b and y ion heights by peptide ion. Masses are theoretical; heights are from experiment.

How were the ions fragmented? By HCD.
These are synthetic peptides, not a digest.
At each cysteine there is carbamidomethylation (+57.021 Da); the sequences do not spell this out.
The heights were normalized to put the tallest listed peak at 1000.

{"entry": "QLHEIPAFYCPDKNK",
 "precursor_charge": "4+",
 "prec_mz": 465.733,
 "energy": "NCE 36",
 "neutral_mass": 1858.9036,
 "peakList": [[1071.493,49,"y8"],[924.424,225,"y7"],[761.361,392,"y6"],[718.388,147,"b6"],[621.336,278,"b5"],[601.330,1000,"y5"],[571.769,84,"y9++"],[536.250,75,"y8++"],[508.251,477,"b4"],[504.278,178,"y4"],[389.251,358,"y3"],[381.184,87,"y6++"],[379.209,393,"b3"],[311.171,43,"b5++"],[261.156,296,"y2"],[254.629,59,"b4++"],[242.150,66,"b2"],[147.113,560,"y1"]]}

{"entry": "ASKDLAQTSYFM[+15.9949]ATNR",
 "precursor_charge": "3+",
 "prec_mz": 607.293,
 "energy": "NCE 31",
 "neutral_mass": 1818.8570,
 "peakList": [[1106.494,138,"y9"],[1065.521,101,"b10"],[1005.446,256,"y8"],[918.414,517,"y7"],[902.458,125,"b9"],[831.401,21,"y14++"],[755.350,1000,"y6"],[714.378,234,"b7"],[608.282,805,"y5"],[586.320,294,"b6"],[553.750,16,"y9++"],[515.282,193,"b5"],[461.247,829,"y4"],[459.711,100,"y7++"],[408.217,54,"b8++"],[402.198,108,"b4"],[390.210,319,"y3"],[378.179,306,"y6++"],[357.693,112,"b7++"],[304.645,25,"y5++"],[293.663,25,"b6++"],[289.162,85,"y2"],[175.119,85,"y1"],[159.076,73,"b2"]]}

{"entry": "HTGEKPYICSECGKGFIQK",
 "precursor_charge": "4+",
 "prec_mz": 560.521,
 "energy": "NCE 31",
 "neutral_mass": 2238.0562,
 "peakList": [[843.903,611,"y14++"],[795.376,341,"y13++"],[777.462,175,"y7"],[760.319,162,"b13++"],[713.844,543,"y12++"],[701.340,854,"y18+++"],[698.324,176,"b18+++"],[667.657,645,"y17+++"],[657.302,681,"y11++"],[655.638,310,"b17+++"],[651.793,146,"b11++"],[617.943,354,"b16+++"],[592.345,402,"y5"],[587.271,187,"b10++"],[577.287,302,"y10++"],[562.937,797,"y14+++"],[553.273,352,"b5"],[549.913,119,"b14+++"],[543.755,180,"b9++"],[533.771,107,"y9++"],[469.250,412,"y8++"],[463.740,197,"b8++"],[425.178,268,"b4"],[407.198,393,"b7++"],[389.235,137,"y7++"],[388.255,142,"y3"],[325.666,153,"b6++"],[275.171,188,"y2"],[239.114,704,"b2"],[185.096,85,"b5+++"],[147.113,1000,"y1"]]}

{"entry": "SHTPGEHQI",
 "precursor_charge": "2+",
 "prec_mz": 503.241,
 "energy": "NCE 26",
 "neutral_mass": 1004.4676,
 "peakList": [[781.384,614,"y7"],[746.322,167,"b7"],[680.336,992,"y6"],[437.694,410,"b8++"],[326.146,643,"b3"],[260.160,92,"y2"],[225.098,1000,"b2"]]}

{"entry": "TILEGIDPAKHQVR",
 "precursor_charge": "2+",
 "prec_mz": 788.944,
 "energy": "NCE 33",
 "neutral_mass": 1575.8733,
 "peakList": [[1249.665,76,"y11"],[1120.622,145,"y10"],[950.517,181,"y8"],[835.490,1000,"y7"],[681.878,158,"y12++"],[625.336,44,"y11++"],[560.815,94,"y10++"],[539.305,270,"y4"],[514.287,69,"b5"],[475.762,50,"y8++"],[457.266,74,"b4"],[418.248,216,"y7++"],[402.246,77,"y3"],[328.223,229,"b3"],[274.187,61,"y2"],[215.139,956,"b2"],[175.119,296,"y1"]]}

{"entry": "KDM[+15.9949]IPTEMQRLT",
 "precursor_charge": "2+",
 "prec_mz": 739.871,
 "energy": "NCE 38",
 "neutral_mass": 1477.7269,
 "peakList": [[1350.639,15,"y11"],[1088.577,79,"y9"],[975.493,1000,"y8"],[878.440,70,"y7"],[777.392,43,"y6"],[648.350,100,"y5"],[623.800,23,"b10++"],[517.309,26,"y4"],[504.249,73,"b4"],[488.250,26,"y8++"],[416.199,13,"b7++"],[391.165,113,"b3"],[389.251,24,"y3"],[244.129,109,"b2"],[120.066,40,"y1"]]}

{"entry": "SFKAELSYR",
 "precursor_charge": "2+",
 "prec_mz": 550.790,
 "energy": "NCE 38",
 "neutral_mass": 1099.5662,
 "peakList": [[866.473,313,"y7"],[763.398,3,"b7"],[738.378,1000,"y6"],[667.341,384,"y5"],[563.282,12,"b5"],[538.298,282,"y4"],[507.274,8,"y8++"],[434.240,125,"b4"],[433.740,119,"y7++"],[425.214,137,"y3"],[363.203,9,"b3"],[338.182,41,"y2"],[235.108,34,"b2"],[175.119,200,"y1"]]}